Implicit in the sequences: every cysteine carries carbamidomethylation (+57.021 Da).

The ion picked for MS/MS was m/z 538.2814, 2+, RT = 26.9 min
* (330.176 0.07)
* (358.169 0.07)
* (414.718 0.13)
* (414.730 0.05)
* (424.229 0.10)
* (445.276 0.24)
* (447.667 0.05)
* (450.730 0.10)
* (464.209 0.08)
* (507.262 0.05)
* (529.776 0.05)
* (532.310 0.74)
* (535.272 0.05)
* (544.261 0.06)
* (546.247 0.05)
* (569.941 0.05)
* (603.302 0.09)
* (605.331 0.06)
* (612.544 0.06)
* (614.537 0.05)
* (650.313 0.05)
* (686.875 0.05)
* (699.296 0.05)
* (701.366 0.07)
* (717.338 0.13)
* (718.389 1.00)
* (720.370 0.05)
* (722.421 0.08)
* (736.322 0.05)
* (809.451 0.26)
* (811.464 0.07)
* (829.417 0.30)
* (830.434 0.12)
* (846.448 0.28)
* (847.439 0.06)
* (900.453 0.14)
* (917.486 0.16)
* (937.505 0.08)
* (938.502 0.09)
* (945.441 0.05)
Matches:
1. ASAQWSGQIK (confidence 99%)
Modifications: none
Protein: Crotonobetainyl-CoA reductase (NEF87_000713, A0ABY6HLN8)
Residues: 358-367
Protein's organism: Candidatus Lokiarchaeum
Residues whose order the peaks leave open: A1-S2, G7-K10
Assignments:
* 330.176 = a4
* 358.169 = b4
* 414.718 = y7-H2O^2
* 445.276 = y4
* 450.730 = y8-NH3^2
* 532.310 = y5
* 701.366 = y6-NH3
* 718.389 = y6
* 829.417 = y7-NH3
* 846.448 = y7
* 900.453 = y8-NH3
* 917.486 = y8

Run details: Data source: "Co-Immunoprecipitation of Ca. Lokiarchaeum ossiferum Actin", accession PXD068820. The sample was obtained from Candidatus Lokiarchaeum ossiferum. Conditions of this sample: material: formaldehyde-crosslinked cell lysate; treatment: anti-Lokiactin antibody pull-down; extract: immunoprecipitation, on-bead digest. enzyme=trypsin. Instrument: timsTOF HT.